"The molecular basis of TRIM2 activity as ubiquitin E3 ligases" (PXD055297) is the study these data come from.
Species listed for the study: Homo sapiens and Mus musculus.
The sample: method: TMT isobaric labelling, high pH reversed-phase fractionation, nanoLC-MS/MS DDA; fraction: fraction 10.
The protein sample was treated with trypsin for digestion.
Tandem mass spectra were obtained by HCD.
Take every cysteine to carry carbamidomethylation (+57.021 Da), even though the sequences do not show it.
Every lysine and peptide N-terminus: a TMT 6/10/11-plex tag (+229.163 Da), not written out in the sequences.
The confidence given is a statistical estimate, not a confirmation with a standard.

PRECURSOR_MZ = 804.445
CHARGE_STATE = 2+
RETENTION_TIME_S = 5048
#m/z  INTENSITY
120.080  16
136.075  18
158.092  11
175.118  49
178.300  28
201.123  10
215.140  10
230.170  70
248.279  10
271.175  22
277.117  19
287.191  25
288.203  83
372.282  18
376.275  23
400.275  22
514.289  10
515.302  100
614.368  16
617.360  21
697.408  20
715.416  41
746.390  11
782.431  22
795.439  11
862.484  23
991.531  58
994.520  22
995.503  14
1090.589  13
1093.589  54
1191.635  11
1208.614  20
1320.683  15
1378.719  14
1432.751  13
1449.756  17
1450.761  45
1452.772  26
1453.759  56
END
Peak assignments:
175.118: y1
288.203: y2
617.360: y5
994.520: y8
1093.589: y9
1208.614: y10
287.191: b1
400.275: b2
515.302: b3
614.368: b4
715.416: b5
862.484: b6
991.531: b7
1090.589: b8
1191.635: b9
1320.683: b10
158.092: y1-NH3
271.175: y2-NH3
697.408: b5-H2O
372.282: a2
795.439: prec-H2O++
201.123: VT internal
277.117: FE internal
120.080: imm. F
230.170: tag ion
Putative IDs:
#1 GLDVTFEVTELR	0.99
Theoretical neutral mass: 1606.8769 Da | Neutral mass: 1606.875 Da